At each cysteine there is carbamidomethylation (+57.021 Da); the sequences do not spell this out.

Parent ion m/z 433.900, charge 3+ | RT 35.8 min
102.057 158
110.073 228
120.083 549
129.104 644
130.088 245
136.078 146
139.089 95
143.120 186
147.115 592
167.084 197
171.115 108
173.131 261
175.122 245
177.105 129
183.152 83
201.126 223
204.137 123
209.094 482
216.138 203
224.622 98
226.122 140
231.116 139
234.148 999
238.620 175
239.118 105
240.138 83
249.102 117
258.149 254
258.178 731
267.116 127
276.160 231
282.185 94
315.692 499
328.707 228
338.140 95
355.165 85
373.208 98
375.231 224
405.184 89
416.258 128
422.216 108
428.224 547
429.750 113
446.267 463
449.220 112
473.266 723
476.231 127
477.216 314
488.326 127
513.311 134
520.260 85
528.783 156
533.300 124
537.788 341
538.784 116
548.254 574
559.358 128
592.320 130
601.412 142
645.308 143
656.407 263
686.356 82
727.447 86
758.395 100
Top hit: KN[Ammonia-loss]ESLDDALRR [0.75]
Fragment matches: {"y4^2": 258.178, "y8^2": 473.266, "parent-NH3^3": 428.224, "y5^2": 315.692, "b2-NH3": 209.094, "y9^2": 537.788, "y1": 175.122, "E immonium": 102.057, "y9-H2O^2": 528.783, "b2": 226.122, "b9-H2O^2": 476.231, "y7^2": 429.750, "y6^2": 373.208, "b3-NH3": 338.140, "b3": 355.165}

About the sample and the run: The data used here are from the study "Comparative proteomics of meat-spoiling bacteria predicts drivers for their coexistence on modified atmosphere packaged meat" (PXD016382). Cells lysed in 8 M urea by bead beating, reduced (DTT), alkylated (chloroacetamide), trypsin digested, desalted; nanoLC C18 50 min gradient on Q Exactive HF-X, DDA, HCD, positive mode, label-free quantification. Experimental condition: material: bacterial cells; medium: meat simulation medium; time: exponential growth phase. Proteins were digested with trypsin. How were the spectra acquired? On Q Exactive HF-X, using HCD.